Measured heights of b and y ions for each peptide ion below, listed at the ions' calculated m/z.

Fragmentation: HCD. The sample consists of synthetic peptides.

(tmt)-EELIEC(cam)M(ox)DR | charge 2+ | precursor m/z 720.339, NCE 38
175.119 <100> y(1)
290.146 <12> y(2)
359.213 <30> b(1)
488.255 <36> b(2)
597.212 <3> y(4)
601.339 <40> b(3)
714.424 <24> b(4)
843.466 <21> b(5)
1003.497 <5> b(6)

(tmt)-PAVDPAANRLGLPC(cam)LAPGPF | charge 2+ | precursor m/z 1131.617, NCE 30
263.139 <21> y(2)
320.160 <9> y(3)
398.260 <10> b(2)
417.213 <40> y(4)
488.250 <7> y(5)
497.328 <16> b(3)
612.355 <100> b(4)
702.912 <3> b(12)++
751.438 <2> b(13)++
780.445 <2> b(6)
831.453 <6> b(14)++
851.482 <3> b(7)
858.418 <8> y(8)
887.995 <16> b(15)++
923.514 <74> b(16)++
965.525 <3> b(8)
971.502 <1> y(9)
972.040 <4> b(17)++
1000.551 <19> b(18)++
1028.523 <1> y(10)
1049.078 <2> b(19)++
1121.626 <2> b(9)
1291.732 <2> b(11)
1297.708 <1> y(12)
1404.816 <12> b(12)
1411.751 <3> y(13)
1482.789 <2> y(14)
1650.878 <62> y(16)
1765.905 <6> y(17)
1774.984 <3> b(15)
1846.021 <14> b(16)
1864.974 <2> y(18)

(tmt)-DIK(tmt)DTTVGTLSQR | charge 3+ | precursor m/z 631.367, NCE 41
175.119 <72> y(1)
303.178 <8> y(2)
345.197 <78> b(1)
390.210 <12> y(3)
408.273 <10> b(3)++
458.281 <20> b(2)
465.787 <100> b(4)++
503.294 <11> y(4)
516.310 <21> b(5)++
566.834 <50> b(6)++
604.341 <7> y(5)
616.369 <23> b(7)++
644.879 <55> b(8)++
661.363 <37> y(6)
695.403 <28> b(9)++
717.909 <10> y(11)++
751.945 <5> b(10)++
760.431 <22> y(7)
774.451 <40> y(12)++
795.461 <3> b(11)++
861.479 <21> y(8)
930.566 <5> b(4)
962.527 <63> y(9)
1077.553 <19> y(10)
1288.751 <2> b(8)

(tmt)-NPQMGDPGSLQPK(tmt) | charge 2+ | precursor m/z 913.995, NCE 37
344.213 <54> b(1)
376.276 <23> y(1)
441.266 <5> b(2)
473.328 <100> y(2)
569.324 <19> b(3)
601.387 <8> y(3)
700.365 <9> b(4)
714.471 <4> y(4)
757.386 <5> b(5)
801.503 <3> y(5)
858.525 <2> y(6)
872.413 <51> b(6)
955.577 <46> y(7)
1026.488 <2> b(8)
1113.520 <6> b(9)
1127.626 <4> y(9)
1226.604 <4> b(10)
1258.666 <3> y(10)
1354.662 <6> b(11)
1483.778 <5> y(12)

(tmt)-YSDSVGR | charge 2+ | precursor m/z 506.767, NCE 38
175.119 <45> y(1)
232.140 <6> y(2)
331.209 <5> y(3)
393.234 <13> b(1)
418.241 <100> y(4)
480.266 <7> b(2)
533.268 <5> y(5)
595.292 <75> b(3)
620.300 <19> y(6)
682.325 <52> b(4)
781.393 <19> b(5)
838.414 <21> b(6)

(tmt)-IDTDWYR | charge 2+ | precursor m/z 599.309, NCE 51
175.119 <100> y(1)
338.182 <17> y(2)
343.254 <24> b(1)
458.281 <56> b(2)
524.262 <40> y(3)
559.329 <12> b(3)
639.289 <2> y(4)
674.356 <56> b(4)
740.336 <6> y(5)
855.363 <1> y(6)

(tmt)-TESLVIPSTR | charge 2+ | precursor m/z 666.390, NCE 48
175.119 <58> y(1)
276.167 <12> y(2)
331.218 <21> b(1)
460.251 <68> y(4)
547.292 <95> b(3)
573.336 <11> y(5)
660.377 <100> b(4)
672.404 <6> y(6)
759.445 <40> b(5)
785.488 <5> y(7)
872.529 <17> b(6)
1001.563 <4> y(9)

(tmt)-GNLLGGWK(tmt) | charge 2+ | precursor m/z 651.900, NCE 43
287.192 <32> b(1)
376.276 <65> y(1)
401.235 <100> b(2)
514.319 <93> b(3)
562.355 <26> y(2)
619.377 <26> y(3)
627.403 <54> b(4)
676.398 <83> y(4)
684.424 <31> b(5)
741.446 <29> b(6)
789.482 <34> y(5)
902.566 <9> y(6)
927.525 <6> b(7)
1016.609 <4> y(7)

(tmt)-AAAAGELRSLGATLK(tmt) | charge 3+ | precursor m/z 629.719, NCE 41
301.207 <50> b(1)
372.244 <37> b(2)
376.276 <100> y(1)
443.282 <31> b(3)
489.360 <30> y(2)
514.319 <28> b(4)
528.804 <5> b(9)++
537.845 <4> y(8)++
571.340 <31> b(5)
590.407 <25> y(3)
594.387 <74> y(9)++
613.856 <5> b(11)++
649.375 <4> b(12)++
661.445 <13> y(4)
687.419 <5> y(11)++
699.899 <8> b(13)++
700.383 <70> b(6)
718.466 <45> y(5)
722.938 <8> y(12)++
756.441 <6> b(14)++
758.456 <8> y(13)++
793.975 <22> y(14)++
813.467 <11> b(7)
831.550 <14> y(6)
918.582 <17> y(7)

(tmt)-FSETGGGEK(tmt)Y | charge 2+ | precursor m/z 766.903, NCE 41
182.081 <3> y(1)
377.239 <100> b(1)
464.271 <72> b(2)
539.339 <78> y(2)
593.313 <96> b(3)
668.382 <16> y(3)
676.367 <24> b(9)++
694.361 <35> b(4)
725.403 <21> y(4)
751.382 <26> b(5)
782.425 <27> y(5)
808.404 <27> b(6)
839.446 <44> y(6)
865.425 <30> b(7)
940.494 <37> y(7)
994.468 <37> b(8)
1069.536 <11> y(8)
1156.568 <31> y(9)

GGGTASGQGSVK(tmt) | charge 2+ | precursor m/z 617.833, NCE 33
273.119 <14> b(4)
344.156 <6> b(5)
376.276 <49> y(1)
431.188 <4> b(6)
475.344 <25> y(2)
562.376 <31> y(3)
619.398 <100> y(4)
747.456 <23> y(5)
804.478 <65> y(6)
891.510 <62> y(7)
962.547 <12> y(8)